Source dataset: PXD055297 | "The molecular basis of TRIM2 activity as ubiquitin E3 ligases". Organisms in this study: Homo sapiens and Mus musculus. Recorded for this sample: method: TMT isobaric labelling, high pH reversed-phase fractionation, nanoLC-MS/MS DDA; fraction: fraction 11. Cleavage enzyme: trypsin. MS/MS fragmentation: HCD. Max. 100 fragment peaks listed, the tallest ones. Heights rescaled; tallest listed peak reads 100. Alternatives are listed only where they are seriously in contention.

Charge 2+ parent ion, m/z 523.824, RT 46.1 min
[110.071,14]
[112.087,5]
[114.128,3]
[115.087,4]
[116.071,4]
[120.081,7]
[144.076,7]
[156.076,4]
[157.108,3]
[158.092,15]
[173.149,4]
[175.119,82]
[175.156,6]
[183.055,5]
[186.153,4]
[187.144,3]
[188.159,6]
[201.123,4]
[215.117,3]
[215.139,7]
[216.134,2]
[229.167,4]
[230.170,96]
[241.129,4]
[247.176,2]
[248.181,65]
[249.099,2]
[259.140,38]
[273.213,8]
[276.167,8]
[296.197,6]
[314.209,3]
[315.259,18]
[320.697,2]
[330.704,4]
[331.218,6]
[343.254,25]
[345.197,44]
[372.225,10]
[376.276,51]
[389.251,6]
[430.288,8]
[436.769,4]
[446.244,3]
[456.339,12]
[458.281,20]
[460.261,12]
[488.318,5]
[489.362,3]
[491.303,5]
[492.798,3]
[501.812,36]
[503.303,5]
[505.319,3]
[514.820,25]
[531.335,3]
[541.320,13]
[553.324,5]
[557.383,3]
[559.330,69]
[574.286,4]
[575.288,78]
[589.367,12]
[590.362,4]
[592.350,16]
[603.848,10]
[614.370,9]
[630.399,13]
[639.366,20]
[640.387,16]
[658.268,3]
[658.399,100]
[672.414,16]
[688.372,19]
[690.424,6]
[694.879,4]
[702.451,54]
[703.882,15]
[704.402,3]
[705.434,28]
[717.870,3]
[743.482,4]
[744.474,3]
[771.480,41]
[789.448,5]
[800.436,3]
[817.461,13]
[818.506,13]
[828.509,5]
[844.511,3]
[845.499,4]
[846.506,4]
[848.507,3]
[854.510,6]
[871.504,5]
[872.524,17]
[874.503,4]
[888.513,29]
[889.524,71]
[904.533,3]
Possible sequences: {"[TMT6plex]-DLTVITR": 0.99}
Molecular formula: C43[13C]4H84N11[15N]O14
Calculated monoisotopic mass: 1045.6334 Da
Intensity explained: 48%
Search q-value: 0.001
Assigned peaks: 175.12 [y1]; 276.17 [y2]; 389.25 [y3]; 488.32 [y4]; 589.37 [y5]; 702.45 [y6]; 345.20 [b1]; 458.28 [b2]; 559.33 [b3]; 658.40 [b4]; 771.48 [b5]; 872.52 [b6]; 157.11 [y1-H2O]; 158.09 [y1-NH3]; 259.14 [y2-NH3]; 372.23 [y3-NH3]; 541.32 [b3-H2O]; 640.39 [b4-H2O]; 430.29 [a2]; 531.34 [a3]; 630.40 [a4]; 743.48 [a5]; 514.82 [precursor-H2O²⁺]; 296.20 [LTV-H2O internal]; 314.21 [LTV internal]; 112.09 [imm. R-NH3]; 230.17 [whole tag]